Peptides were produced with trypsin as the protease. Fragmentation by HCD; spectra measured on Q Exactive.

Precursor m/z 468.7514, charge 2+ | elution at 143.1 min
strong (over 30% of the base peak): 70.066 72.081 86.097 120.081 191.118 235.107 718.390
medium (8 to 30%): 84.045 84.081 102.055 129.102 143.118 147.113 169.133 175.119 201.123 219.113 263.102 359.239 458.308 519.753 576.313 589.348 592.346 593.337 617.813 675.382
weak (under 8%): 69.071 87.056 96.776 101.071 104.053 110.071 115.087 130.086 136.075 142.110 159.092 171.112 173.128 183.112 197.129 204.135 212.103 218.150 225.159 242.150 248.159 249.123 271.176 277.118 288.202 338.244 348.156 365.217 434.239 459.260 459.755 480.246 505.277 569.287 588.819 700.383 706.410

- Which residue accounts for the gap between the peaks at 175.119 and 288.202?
  gap=113.083; residue=leucine or isoleucine (L/I); residue mass=113.084

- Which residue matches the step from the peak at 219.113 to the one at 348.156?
  Taking the difference yields 129.043, in agreement with glutamate (E), residue mass 129.043.

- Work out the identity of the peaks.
  86.097 is imm(L/I) | 120.081 is imm(F) | 191.118 is a2 | 72.081 is imm(V) | 718.390 is y6 | 219.113 is b2 | 589.348 is y5 | 175.119 is y1 | 143.118 is internal VA-CO | 458.308 is y4 | 84.045 is imm(E-H2O) | 359.239 is y3 | 102.055 is imm(E) | 288.202 is y2 | 348.156 is b3 | 171.112 is internal VA | 277.118 is internal FE | 700.383 is y6-H2O | 271.176 is y2-NH3 | 249.123 is internal FE-CO | 104.053 is imm(M)

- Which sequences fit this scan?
  AFEMVALR
Est. probability: 99%
Likely interfering peptide: DFVAAWTK, 2+, precursor 469.24. Ions: 147.113 is y1 | 248.159 is y2 | 263.102 is b2 | 434.239 is y3 | 505.277 is y4 | 576.313 is y5 | 675.382 is y6